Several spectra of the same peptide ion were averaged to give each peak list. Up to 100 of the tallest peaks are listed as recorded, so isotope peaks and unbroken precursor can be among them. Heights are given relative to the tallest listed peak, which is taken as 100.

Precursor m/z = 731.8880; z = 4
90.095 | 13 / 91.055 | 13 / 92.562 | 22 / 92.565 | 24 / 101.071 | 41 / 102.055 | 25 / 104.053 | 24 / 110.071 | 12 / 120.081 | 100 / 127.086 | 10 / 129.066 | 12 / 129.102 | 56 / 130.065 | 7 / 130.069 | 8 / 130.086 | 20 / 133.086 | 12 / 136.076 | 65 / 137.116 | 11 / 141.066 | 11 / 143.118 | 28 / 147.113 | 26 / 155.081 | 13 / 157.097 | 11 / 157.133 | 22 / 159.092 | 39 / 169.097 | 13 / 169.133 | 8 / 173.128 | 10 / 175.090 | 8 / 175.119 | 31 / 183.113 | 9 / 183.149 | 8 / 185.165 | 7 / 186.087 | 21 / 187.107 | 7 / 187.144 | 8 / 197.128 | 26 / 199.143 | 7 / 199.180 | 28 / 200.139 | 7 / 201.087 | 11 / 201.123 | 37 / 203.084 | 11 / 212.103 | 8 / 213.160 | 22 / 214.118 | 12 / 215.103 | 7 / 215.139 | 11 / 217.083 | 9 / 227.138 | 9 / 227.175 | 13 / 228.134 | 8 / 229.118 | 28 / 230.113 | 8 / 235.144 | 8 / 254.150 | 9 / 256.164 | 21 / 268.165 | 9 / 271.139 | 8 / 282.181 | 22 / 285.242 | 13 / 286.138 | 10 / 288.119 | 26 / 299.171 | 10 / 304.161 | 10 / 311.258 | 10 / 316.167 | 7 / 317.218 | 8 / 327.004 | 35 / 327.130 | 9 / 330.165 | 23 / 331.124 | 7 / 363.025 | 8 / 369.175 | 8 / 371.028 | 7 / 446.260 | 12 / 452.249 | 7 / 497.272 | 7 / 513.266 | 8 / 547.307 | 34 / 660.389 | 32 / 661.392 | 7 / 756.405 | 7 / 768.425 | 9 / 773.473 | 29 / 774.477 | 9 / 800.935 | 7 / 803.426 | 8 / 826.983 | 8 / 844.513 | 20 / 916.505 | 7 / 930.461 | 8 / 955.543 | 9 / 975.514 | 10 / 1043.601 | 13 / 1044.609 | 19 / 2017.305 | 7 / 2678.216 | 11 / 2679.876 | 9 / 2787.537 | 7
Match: EVASK[Label:13C(6)15N(2)]ANDAAGDGTTTATVLAQAIITEGLK, fairly confident
Molecular formula: C117[13C]6H210N32[15N]2O47; Theoretical neutral mass: 2923.5230 Da; Organism: Escherichia coli; Order not shown by the fragments: E1-V2, A3-L20, A21-Q22, G28-L29
Marked peaks: 129.102 [y_1-H2O] | 101.071 [imm Q] | 201.123 [a_2] | 547.307 [y_5] | 660.389 [y_6] | 773.473 [y_7] | 229.118 [b_2] | 147.113 [y_1] | 102.055 [a_1] | 130.086 [y_1-NH3] | 844.513 [y_8] | 1043.601 [y_10] | 446.260 [y_4] | 975.514 [prec+++] | 774.477 [y_7 isotope] | 955.543 [y_9-NH3] | 369.175 [b_4-H2O] | 317.218 [y_3] | 661.392 [y_6 isotope]

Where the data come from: The specimen is from Escherichia coli. The method of fragmentation was HCD.